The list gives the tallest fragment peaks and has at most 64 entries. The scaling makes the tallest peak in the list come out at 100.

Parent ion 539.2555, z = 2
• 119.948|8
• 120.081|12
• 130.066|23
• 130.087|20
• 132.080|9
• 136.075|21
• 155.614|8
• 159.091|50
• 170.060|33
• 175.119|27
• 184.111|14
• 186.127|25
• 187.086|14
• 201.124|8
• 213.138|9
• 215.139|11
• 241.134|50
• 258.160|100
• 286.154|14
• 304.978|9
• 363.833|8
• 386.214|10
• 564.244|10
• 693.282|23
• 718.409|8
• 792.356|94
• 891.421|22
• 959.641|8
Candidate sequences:
- WVVEEMER: 99%
PTMs: none; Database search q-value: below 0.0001; Source protein: DNA translocase SftA (sftA, C0SP86); Organism: Bacillus subtilis; Measured neutral mass: 1076.496 Da; Order taken from the database: E5-E7
Peaks accounted for: 159.091 (imm. W) | 175.119 (y1) | 258.160 (a2) | 286.154 (b2) | 564.244 (y4) | 693.282 (y5) | 792.356 (y6) | 891.421 (y7)

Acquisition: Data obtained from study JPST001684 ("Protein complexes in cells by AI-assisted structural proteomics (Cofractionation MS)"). The sample is from Bacillus subtilis subsp. subtilis str. 168. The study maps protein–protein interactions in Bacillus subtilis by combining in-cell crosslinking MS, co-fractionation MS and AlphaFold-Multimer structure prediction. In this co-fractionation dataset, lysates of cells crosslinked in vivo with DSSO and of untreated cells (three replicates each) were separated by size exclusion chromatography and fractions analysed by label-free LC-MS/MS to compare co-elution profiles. Recorded for this sample: strain: 168. Protein digestion was performed with trypsin. The instrument in this experiment was Q Exactive.